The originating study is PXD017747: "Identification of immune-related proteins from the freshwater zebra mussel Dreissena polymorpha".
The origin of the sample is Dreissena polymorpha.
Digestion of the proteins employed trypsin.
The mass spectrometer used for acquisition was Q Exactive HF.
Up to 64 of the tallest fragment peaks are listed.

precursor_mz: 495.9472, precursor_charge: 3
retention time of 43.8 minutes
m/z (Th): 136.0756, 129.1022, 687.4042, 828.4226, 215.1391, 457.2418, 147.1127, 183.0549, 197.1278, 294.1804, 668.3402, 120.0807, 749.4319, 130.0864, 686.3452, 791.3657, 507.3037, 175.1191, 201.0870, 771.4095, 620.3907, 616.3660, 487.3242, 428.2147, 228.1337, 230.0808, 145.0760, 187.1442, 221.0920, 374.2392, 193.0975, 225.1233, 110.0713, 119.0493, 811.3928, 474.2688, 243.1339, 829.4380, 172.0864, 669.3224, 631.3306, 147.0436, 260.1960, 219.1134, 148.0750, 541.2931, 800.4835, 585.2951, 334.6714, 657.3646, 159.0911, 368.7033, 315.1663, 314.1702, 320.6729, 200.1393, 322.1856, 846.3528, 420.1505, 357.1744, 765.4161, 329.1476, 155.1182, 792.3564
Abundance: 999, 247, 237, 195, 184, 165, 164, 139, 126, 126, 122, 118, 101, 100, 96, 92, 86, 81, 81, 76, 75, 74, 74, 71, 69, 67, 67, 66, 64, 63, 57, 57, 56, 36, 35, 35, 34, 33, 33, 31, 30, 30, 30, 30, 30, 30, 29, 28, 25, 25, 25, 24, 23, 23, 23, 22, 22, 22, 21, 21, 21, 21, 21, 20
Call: KQAEQTLAELNIK
ID confidence: 0.99
Monoisotopic mass: 1484.8199 Da; Intensity explained: 33%; Bond coverage: 9 of 12; Order not shown by the fragments: K1-E4
Annotation: 129.1022 -> y1-H2O; 687.4042 -> y6; 457.2418 -> b4; 147.1127 -> y1; 668.3402 -> b6-H2O; 120.0807 -> b2-H2O++; 130.0864 -> y1-NH3; 686.3452 -> b6; 616.3660 -> y5; 487.3242 -> y4; 428.2147 -> internal AELN; 374.2392 -> y3; 669.3224 -> b6-NH3; 260.1960 -> y2; 800.4835 -> y7; 585.2951 -> b5; 334.6714 -> b6-H2O++; 314.1702 -> internal LAE; 357.1744 -> internal ELN; 329.1476 -> internal QAE